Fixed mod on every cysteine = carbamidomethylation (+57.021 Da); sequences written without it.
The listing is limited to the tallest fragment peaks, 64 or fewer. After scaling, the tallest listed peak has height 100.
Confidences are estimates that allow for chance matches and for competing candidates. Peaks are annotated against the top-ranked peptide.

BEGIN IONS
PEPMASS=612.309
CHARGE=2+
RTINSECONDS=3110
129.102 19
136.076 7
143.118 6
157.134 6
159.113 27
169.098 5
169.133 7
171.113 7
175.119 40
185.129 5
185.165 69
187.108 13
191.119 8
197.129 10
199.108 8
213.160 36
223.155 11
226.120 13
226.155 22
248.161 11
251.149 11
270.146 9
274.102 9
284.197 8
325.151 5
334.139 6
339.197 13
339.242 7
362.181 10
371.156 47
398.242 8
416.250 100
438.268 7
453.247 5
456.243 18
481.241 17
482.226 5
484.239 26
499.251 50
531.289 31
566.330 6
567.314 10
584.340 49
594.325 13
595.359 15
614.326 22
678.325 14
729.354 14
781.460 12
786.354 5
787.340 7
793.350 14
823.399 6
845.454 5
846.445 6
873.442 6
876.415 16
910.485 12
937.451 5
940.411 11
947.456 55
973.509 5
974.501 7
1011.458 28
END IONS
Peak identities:
175.119 → y1 +R
531.289 → y5
678.325 → y6 +M[+15.9949]
793.350 → y7 +D
940.411 → y8 +F
1011.458 → y9 +A
213.160 → b2 +VI
284.197 → b3 +A
614.326 → y6-CH4SO
729.354 → y7-CH4SO
876.415 → y8-CH4SO
947.456 → y9-CH4SO
185.165 → a2
334.139 → internal-AFD
Top hit: VIAFDM[+15.9949]PGTTR, 99%
PTMs: oxidation on M6 | Chemical formula: C53H86N14O17S | Intensity explained: 34% | Bonds covered: 6 of 10 | Stretches of unproven order: V1-I2, P7-T10

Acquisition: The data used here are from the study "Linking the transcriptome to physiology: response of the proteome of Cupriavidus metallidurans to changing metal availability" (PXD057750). Species: Cupriavidus metallidurans CH34. Sample details: medium: Tris-buffered mineral salt medium with sodium gluconate. Digest: trypsin. Spectra from Orbitrap Exploris 480, fragmentation method HCD.